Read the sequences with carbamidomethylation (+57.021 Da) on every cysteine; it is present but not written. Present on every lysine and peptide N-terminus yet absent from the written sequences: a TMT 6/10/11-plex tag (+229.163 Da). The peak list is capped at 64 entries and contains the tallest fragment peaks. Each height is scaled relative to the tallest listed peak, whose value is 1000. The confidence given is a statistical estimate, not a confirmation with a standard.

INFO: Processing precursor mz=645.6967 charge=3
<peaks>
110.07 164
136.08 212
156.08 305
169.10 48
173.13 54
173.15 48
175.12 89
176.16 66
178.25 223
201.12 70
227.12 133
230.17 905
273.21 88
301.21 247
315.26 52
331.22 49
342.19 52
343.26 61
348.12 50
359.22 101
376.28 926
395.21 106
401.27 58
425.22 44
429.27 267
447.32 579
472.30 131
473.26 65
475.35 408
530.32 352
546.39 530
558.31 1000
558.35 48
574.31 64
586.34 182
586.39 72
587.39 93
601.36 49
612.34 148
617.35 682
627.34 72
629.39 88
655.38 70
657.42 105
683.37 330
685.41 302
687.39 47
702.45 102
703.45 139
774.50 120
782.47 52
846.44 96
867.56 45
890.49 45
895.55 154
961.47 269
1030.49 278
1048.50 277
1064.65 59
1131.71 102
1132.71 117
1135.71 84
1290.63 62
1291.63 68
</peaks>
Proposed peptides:
#1 PNGNAYDSIEVVAK (firm, 99%)
Modifications: only the fixed ones
Intensity explained: 41%
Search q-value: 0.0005
Protein match: Putative cell wall binding repeat 2-containing protein (Dhaf_4483, B8FWI6)
Peptide ends: one end was not made by the enzyme
Residues whose order the peaks leave open: P1-N4
Annotation:
<peaks>
110.07 164 (?)
136.08 212 (imm. Y)
156.08 305 (?)
169.10 48 (?)
173.13 54 (?)
173.15 48 (?)
175.12 89 (?)
176.16 66 (?)
178.25 223 (?)
201.12 70 (?)
227.12 133 (?)
230.17 905 (whole tag)
273.21 88 (?)
301.21 247 (?)
315.26 52 (?)
331.22 49 (?)
342.19 52 (?)
343.26 61 (?)
348.12 50 (?)
359.22 101 (?)
376.28 926 (y1)
395.21 106 (?)
401.27 58 (?)
425.22 44 (?)
429.27 267 (?)
447.32 579 (y2)
472.30 131 (?)
473.26 65 (?)
475.35 408 (?)
530.32 352 (?)
546.39 530 (y3)
558.31 1000 (?)
558.35 48 (?)
574.31 64 (?)
586.34 182 (?)
586.39 72 (?)
587.39 93 (?)
601.36 49 (?)
612.34 148 (b4)
617.35 682 (?)
627.34 72 (?)
629.39 88 (?)
655.38 70 (a5)
657.42 105 (?)
683.37 330 (b5)
685.41 302 (?)
687.39 47 (?)
702.45 102 (?)
703.45 139 (?)
774.50 120 (y5)
782.47 52 (?)
846.44 96 (b6)
867.56 45 (?)
890.49 45 (?)
895.55 154 (?)
961.47 269 (b7)
1030.49 278 (b8-H2O)
1048.50 277 (b8)
1064.65 59 (?)
1131.71 102 (?)
1132.71 117 (?)
1135.71 84 (?)
1290.63 62 (b10)
1291.63 68 (b10 iso1)
</peaks>

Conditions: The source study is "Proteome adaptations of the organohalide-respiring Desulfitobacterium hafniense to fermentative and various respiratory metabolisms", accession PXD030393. The sample originates from Desulfitobacterium hafniense DCB-2. Conditions of this sample: strain: DCB-2; material: cells; extract: OFF-Gel peptide fraction; fraction: 02. Enzyme: trypsin. Note that the data were acquired on Orbitrap Fusion Lumos with HCD fragmentation.